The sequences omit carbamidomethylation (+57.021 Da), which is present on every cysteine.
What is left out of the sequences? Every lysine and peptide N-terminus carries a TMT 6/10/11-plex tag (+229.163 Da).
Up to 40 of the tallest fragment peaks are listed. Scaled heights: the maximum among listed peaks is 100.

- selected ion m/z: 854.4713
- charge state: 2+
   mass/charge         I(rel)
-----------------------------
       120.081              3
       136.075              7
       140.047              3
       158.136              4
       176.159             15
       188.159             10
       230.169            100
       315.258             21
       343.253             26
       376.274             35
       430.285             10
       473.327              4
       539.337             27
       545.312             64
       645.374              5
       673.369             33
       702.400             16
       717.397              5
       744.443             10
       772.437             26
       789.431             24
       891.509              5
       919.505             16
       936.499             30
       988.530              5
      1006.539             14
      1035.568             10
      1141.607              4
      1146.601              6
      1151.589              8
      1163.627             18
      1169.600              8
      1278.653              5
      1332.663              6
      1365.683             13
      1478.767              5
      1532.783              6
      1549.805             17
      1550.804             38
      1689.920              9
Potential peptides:
1) LSDQVFSYYK, 0.99
Modified residues: only the fixed ones; Molecular formula: C75[13C]8H124N14[15N]2O22; Calculated mass: 1706.9285 Da; Cleavages seen: 9 of 9; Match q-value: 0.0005; Source protein: CYRIA/CYRIB Rac1 binding domain-containing protein (NEMVEDRAFT_v1g242616, A7S3J0); Location: 833-842; Precursor neutral mass: 1706.928 Da
Interpreted peaks: 376.274 y1; 539.337 y2; 702.400 y3; 789.431 y4; 936.499 y5; 1035.568 y6; 1163.627 y7; 1278.653 y8; 1365.683 y9; 343.253 b1; 430.285 b2; 545.312 b3; 673.369 b4; 772.437 b5; 919.505 b6; 1006.539 b7; 1169.600 b8; 1332.663 b9; 1146.601 y7-NH3; 988.530 b7-H2O; 1151.589 b8-H2O; 315.258 a1; 645.374 a4; 744.443 a5; 891.509 a6; 1141.607 a8; 120.081 F immonium; 136.075 Y immonium; 230.169 whole tag

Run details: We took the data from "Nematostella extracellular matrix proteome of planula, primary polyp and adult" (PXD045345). The sample was sourced from Nematostella vectensis. The sample: material: decellularized mesoglea (extracellular matrix). The proteins were cleaved with trypsin. Data acquired on Q Exactive.